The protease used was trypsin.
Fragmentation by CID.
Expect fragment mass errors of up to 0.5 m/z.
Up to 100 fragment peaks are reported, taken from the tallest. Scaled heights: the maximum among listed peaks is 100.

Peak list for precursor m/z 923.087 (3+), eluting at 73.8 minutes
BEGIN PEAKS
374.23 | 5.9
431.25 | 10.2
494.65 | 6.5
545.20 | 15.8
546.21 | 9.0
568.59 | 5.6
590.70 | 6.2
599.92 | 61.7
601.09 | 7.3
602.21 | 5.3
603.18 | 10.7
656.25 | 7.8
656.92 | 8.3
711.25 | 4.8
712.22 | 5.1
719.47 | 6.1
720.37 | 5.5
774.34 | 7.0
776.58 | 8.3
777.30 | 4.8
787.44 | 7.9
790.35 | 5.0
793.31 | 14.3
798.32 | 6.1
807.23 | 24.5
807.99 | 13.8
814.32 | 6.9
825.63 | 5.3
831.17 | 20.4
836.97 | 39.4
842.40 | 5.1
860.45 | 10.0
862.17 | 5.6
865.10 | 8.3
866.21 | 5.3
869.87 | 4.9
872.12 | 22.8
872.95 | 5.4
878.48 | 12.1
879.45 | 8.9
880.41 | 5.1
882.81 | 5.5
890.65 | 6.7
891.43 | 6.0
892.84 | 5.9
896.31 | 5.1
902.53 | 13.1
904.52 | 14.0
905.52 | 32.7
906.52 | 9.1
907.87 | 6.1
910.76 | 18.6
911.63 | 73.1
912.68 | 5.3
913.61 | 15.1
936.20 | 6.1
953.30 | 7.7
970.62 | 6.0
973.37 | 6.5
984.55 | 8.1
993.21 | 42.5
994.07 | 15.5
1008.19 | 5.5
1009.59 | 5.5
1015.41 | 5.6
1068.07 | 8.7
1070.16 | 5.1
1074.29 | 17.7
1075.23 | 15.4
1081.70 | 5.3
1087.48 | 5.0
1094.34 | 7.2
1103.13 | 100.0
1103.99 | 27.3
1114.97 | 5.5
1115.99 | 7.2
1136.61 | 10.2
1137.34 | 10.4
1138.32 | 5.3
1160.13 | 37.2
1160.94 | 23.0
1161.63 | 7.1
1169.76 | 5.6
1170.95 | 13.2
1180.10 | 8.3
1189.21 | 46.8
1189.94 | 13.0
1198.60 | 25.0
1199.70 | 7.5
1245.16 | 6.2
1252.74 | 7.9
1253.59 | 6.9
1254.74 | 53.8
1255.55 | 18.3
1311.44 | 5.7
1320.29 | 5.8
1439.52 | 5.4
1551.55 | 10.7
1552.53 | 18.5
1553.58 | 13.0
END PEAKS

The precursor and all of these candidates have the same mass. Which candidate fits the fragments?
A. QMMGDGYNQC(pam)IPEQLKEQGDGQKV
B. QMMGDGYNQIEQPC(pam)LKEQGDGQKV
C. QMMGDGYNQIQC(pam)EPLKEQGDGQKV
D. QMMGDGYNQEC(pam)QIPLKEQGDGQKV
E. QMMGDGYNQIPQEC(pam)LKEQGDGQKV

Option: D; peptide: QMMGDGYNQEC(pam)QIPLKEQGDGQKV. Matched b and y ions stand at 16 for A, 16 for B, 18 for C, 22 for D and 16 for E.

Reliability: very likely
Ions assigned: 374.23 is y_3, 431.25 is y_4, 545.20 is b_5-H2O, 599.92 is y_11^2+, 603.18 is y_6 or b_6-NH3, 776.58 is b_13-H2O^2+, 793.31 is y_21^3+, 807.23 is y_14^2+, 836.97 is y_22^3+, 842.40 is y_8-H2O, 860.45 is y_8, 872.12 is y_15^2+, 936.20 is y_16^2+, 993.21 is y_17^2+, 1103.13 is y_19^2+, 1137.34 is b_10-NH3, 1138.32 is b_10-NH3 isotope, 1160.13 is b_20-H2O^2+ or y_20^2+, 1180.10 is y_21-H2O^2+, 1189.21 is y_21^2+, 1198.60 is y_11, 1199.70 is y_11 isotope, 1254.74 is y_22^2+, 1320.29 is y_23^2+, 1551.55 is b_13-H2O